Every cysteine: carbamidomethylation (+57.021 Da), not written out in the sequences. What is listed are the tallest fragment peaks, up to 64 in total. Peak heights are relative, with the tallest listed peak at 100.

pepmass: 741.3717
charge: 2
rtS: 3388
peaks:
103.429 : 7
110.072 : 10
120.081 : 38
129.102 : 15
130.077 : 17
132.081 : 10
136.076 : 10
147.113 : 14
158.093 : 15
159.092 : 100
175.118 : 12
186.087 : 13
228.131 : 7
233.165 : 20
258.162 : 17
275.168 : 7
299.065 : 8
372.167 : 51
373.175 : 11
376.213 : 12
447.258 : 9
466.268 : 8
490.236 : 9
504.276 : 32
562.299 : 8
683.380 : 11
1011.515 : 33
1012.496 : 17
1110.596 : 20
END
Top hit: NAWVGTSYVGATGAK
Certainty: confident
PTMs: none; Molecular formula: C66H100N18O21; Theoretical neutral mass: 1480.7310 Da; Precursor error: -1.5 ppm; Matched intensity: 61%; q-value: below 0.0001; Protein: Putative endo-beta-N-acetylglucosaminidase (lytB, P59205); Protein positions: 108-122; Observed mass: 1480.729 Da; Order taken from the database: N1-A2, G5-V9, G13-A14
Peak labels:
- 147.113: y1
- 275.168: y3
- 376.213: y4
- 447.258: y5
- 504.276: y6
- 1011.515: y11
- 1110.596: y12
- 186.087: b2
- 372.167: b3
- 129.102: y1-H2O
- 158.093: a2
- 136.076: Imm-Y
- 159.092: Imm-W

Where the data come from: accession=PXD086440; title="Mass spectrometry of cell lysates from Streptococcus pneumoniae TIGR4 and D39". The study covers Streptococcus pneumoniae TIGR4 and Streptococcus pneumoniae D39. Sample details: strain: TIGR4; genotype: wild type; material: cell lysate; extract: size-exclusion fractions 4-5, >10 kDa, SDS-PAGE band. Digestion enzyme: trypsin. Data were collected on Q Exactive HF.